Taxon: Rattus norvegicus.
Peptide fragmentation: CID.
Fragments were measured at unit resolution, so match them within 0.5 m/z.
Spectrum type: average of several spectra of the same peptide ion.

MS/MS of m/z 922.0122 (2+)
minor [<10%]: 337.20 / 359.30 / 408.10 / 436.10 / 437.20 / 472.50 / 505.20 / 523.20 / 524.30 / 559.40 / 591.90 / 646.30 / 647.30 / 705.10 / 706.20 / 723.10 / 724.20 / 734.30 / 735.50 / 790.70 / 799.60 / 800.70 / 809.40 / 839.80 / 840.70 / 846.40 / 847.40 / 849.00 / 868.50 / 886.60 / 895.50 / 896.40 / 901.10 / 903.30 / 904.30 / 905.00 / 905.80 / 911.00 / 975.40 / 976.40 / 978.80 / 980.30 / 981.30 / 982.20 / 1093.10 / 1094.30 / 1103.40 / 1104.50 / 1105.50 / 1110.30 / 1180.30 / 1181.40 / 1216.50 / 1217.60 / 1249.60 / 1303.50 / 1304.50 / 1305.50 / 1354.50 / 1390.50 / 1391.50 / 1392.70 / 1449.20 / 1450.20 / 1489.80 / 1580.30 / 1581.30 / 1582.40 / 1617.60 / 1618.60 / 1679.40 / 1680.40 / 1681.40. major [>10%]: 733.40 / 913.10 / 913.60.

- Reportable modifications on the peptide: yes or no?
  Negative.

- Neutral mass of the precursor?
  From (m/z − 1.00728) × 2 we get 1842.010 Da.

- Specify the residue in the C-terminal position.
  The residue is lysine (K).

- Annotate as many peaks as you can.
  y5 = 559.40, y6 = 646.30, y7 = 733.40, y8 = 846.40, y9 = 975.40, y10 = 1103.40, y11 = 1216.50, y12 = 1303.50, y13 = 1390.50, b3-17 = 337.20, b4-17 = 436.10, b5-17 = 523.20, b9-17 = 980.30, b10-17 = 1093.10, precursor-18^2+ = 913.10, b4-17 M+1 = 437.20, b5-17 M+1 = 524.30, y6 M+1 = 647.30, y7 M+1 = 734.30, y8 M+1 = 847.40, y9 M+1 = 976.40, b9-17 M+1 = 981.30, y10 M+1 = 1104.50, y11 M+1 = 1217.60, y12 M+1 = 1304.50, y13 M+1 = 1391.50

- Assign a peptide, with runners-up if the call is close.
  QPQVSSLQEISSSLLVK
How sure: 99%
Other contenders: none close

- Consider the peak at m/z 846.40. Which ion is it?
  The signal at m/z 846.40 is annotated y8: the last 8 residues (ISSSLLVK), charge 1+.

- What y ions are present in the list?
  y5, y6, y7, y8, y9, y10, y11, y12 and y13.